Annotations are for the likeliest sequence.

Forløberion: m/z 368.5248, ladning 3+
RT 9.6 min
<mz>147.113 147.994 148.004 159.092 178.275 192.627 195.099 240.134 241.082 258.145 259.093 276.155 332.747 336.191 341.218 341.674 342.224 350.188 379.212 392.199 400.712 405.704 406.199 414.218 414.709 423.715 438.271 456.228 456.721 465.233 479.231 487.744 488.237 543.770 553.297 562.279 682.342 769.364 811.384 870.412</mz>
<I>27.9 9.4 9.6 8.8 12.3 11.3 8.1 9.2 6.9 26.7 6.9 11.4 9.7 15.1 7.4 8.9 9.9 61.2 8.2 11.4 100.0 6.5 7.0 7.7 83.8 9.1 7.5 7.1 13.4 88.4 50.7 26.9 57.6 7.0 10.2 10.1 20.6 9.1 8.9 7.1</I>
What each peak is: 414.709 (b6²⁺); 350.188 (b5²⁺); 479.231 (b7²⁺); 147.113 (y1); 258.145 (y2-H2O); 682.342 (b5-NH3); 276.155 (y2); 192.627 (b3²⁺); 553.297 (b4-NH3); 341.674 (b5-NH3²⁺); 811.384 (b6-NH3); 159.092 (imm(W)); 406.199 (b6-NH3²⁺); 241.082 (int(EE-H2O)); 259.093 (int(EE)); 405.704 (b6-H2O²⁺)
Potential peptides:
  RARWEEEK, probability 0.99
PTMs: none; Formula: C47H74N16O15; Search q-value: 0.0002

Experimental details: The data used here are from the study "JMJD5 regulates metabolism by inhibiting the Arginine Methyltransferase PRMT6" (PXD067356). The study covers Homo sapiens and Mus musculus. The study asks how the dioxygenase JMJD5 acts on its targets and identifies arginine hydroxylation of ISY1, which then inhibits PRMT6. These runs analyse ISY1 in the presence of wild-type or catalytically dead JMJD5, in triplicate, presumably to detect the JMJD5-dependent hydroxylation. Digestion enzyme: trypsin. The fragmentation method was HCD, and the measurements were made on Orbitrap Fusion Lumos.